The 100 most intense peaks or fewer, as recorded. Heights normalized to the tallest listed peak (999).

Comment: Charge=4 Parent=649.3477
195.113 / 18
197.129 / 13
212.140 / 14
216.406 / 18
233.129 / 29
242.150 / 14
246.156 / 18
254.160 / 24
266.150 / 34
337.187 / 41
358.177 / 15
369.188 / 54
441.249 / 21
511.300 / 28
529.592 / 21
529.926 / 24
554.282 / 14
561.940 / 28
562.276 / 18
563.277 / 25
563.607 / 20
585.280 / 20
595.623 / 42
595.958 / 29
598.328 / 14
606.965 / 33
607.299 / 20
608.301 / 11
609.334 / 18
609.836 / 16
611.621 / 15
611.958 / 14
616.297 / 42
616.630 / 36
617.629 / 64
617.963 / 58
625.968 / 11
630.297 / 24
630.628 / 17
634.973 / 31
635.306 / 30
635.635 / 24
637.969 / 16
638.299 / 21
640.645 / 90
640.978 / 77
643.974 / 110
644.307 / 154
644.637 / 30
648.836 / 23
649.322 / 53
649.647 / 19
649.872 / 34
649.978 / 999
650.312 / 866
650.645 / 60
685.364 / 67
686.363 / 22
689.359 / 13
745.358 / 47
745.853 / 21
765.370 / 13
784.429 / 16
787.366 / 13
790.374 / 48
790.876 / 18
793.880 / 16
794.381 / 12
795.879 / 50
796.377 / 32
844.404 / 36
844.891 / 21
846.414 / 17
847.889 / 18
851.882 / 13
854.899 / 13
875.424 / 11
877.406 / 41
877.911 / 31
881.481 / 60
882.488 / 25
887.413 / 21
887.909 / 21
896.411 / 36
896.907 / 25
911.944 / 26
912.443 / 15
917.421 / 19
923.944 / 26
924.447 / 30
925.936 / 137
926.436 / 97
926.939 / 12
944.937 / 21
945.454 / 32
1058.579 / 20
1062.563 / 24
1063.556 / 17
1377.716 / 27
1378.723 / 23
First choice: VTDPASVGRPSAPAAPPAAPVSSPAAPR
Confidence: 90%
Other candidates: none
PTMs: none
Error: +0.2 ppm
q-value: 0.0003
Measured neutral mass: 2593.362 Da
Order not shown by the fragments: V1-A15, P16-A19, P24-R28
What each peak is:
* 685.364 = y7
* 881.481 = y9
* 511.300 = y5
* 1377.716 = b15
* 882.488 = y9 M+1
* 254.160 = y2-H2O
* 1378.723 = b15 M+1
* 686.363 = y7 M+1
* 441.249 = y9(2+)
* 609.334 = y13(2+)
* 784.429 = y8
* 609.836 = y13(2+) M+1
* 598.328 = y6
* 689.359 = b15(2+)

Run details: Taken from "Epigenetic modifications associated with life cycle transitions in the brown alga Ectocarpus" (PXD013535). The sample was taken from Ectocarpus siliculosus. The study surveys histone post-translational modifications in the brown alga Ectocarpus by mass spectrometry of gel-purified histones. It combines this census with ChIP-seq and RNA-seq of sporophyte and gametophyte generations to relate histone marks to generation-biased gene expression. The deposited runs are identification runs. Sample details: strain: Ec32; material: histones from isolated nuclei; extract: acid-extracted histones, SDS-PAGE gel band, protease digest. enzyme=trypsin. Instrument: Q Exactive HF-X (fragmentation by HCD).